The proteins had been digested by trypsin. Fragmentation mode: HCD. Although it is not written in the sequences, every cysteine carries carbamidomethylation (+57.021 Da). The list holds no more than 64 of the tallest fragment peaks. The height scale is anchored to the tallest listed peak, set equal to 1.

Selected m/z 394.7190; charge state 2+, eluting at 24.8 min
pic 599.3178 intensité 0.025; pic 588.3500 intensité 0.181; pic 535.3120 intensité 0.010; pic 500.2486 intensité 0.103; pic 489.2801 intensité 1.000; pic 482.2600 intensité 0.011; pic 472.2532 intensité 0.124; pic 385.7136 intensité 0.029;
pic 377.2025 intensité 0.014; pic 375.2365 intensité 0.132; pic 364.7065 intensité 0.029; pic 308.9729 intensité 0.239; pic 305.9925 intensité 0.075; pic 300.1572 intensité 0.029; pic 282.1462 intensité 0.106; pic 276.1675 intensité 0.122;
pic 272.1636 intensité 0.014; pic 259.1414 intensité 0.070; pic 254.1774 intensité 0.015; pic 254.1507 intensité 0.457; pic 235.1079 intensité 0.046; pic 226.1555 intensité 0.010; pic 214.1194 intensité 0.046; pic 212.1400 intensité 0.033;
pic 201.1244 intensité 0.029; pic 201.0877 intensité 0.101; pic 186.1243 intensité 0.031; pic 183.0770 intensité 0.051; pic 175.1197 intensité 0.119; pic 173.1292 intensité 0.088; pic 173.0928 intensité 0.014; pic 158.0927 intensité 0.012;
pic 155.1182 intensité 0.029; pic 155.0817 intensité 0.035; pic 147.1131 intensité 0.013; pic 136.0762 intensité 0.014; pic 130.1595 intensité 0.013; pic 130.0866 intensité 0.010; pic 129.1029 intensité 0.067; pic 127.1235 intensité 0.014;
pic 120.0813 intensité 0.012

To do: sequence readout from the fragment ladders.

Precursor m/z 394.7190, charge 2+, neutral mass 787.423 Da.

y series, reading in from the C-terminus, initial value water plus a proton (19.018):
y1 175.1197: +156.1019 = R
y2 276.1675: +101.0478 = T
y3 375.2365: +99.0690 = V
y4 489.2801: +114.0436 = N
y5 588.3500: +99.0699 = V
The last y ion falls 200.08 short of MH+, which corresponds to possibly A + E (order not shown)

b series, N-terminal residue first, counted from a proton (1.007):
b2 201.0877: +200.0804 = possibly A + E (order not shown)
b3 300.1572: +99.0695 = V

These singly charged ions give only part of the sequence: [200.0804]VNVTR.

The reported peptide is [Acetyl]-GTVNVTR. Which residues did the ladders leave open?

[Acetyl]-GT weighs 200.080, for the gap of 200.0804.
Its calculated mass is 787.419 Da, and the precursor gives 787.423.

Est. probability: 99%
Fragment annotation: 158.0927 y1-NH3, 173.0928 a2, 173.1292 int(TV-CO), 175.1197 y1, 183.0770 b2-H2O, 186.1243 int(VN-CO), 201.0877 b2, 201.1244 int(TV), 214.1194 int(VN), 259.1414 y2-NH3, 272.1636 a3, 276.1675 y2, 282.1462 b3-H2O, 300.1572 b3, 375.2365 y3, 385.7136 parent-H2O++, 472.2532 y4-NH3, 489.2801 y4, 588.3500 y5